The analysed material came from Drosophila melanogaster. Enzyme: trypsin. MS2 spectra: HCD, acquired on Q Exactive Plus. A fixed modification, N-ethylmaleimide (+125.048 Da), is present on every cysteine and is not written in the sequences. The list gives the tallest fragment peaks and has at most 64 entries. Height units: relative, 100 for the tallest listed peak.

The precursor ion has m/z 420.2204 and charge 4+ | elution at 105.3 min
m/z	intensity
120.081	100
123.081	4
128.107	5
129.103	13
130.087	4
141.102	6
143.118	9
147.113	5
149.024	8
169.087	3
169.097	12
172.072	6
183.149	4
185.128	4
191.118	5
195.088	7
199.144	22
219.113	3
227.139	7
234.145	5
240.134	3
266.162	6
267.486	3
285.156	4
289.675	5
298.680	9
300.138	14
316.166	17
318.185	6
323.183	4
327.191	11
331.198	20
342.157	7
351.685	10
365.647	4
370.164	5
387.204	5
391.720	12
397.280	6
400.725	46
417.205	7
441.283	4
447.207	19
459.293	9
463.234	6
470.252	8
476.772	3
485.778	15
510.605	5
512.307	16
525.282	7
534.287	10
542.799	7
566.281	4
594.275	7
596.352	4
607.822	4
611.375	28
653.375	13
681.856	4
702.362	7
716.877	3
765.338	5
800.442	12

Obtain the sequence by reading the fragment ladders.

The precursor ion (m/z 420.2204, charge 4+) has a neutral mass of 1676.852 Da.

y ladder from the C-terminus, baseline water + proton = 19.018:
y1 147.113: +128.095 = K
y2 234.145: +87.032 = S
y3 331.198: +97.053 = P
y4 459.293: +128.095 = K
y5 596.352: +137.059 = H
y6 653.375: +57.023 = G
y7 800.442: +147.067 = F
From the end of the y ladder to the whole peptide (MH+): 877.42 = residues left unassigned

The b-ion series, read from the N-terminus, with a start of 1.007 (one proton):
b 300.138: +299.131 = residues left unassigned
b 447.207: +147.069 = F
b 594.275: +147.068 = F
b 765.338: +171.063 = possibly G + N

From b 765.338, y 800.442 and the neutral mass: 113.09 = L/I

Together the steps give <299.131>FF<171.063>LFGHKPSK, with each open stretch written as its mass. Each L may be isoleucine.

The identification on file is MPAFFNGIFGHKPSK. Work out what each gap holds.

299.131 Da is MPA, whose residues add up to 299.130.
171.063 Da is NG, whose residues add up to 171.064.
The whole peptide comes to 1676.850 Da, against 1676.852 measured.

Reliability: 99%
Matched peaks:
120.081 imm. F
400.725 y7^2+
331.198 y3
447.207 b4
316.166 internal-PAF
485.778 y9^2+
300.138 b3
653.375 y6
129.103 y1-H2O
169.097 internal-PA
800.442 y7
391.720 y7-H2O^2+
327.191 y6^2+
534.287 y10-NH3^2+
459.293 y4
298.680 y5^2+
470.252 internal-FGHK
594.275 b5
342.157 internal-FGH
542.799 y10^2+
195.088 internal-GH
141.102 internal-PA-CO
463.234 internal-PAFF
318.185 y6-H2O^2+
172.072 internal-NG
266.162 internal-HK
289.675 y5-H2O^2+
147.113 y1
191.118 internal-AF-CO
765.338 b7
234.145 y2
323.183 internal-GHK
607.822 y11-NH3^2+
596.352 y5
566.281 a5
441.283 y4-H2O
130.087 y1-NH3
285.156 internal-NGI
219.113 internal-AF
716.877 y13-NH3^2+
267.486 y7^3+
476.772 y9-H2O^2+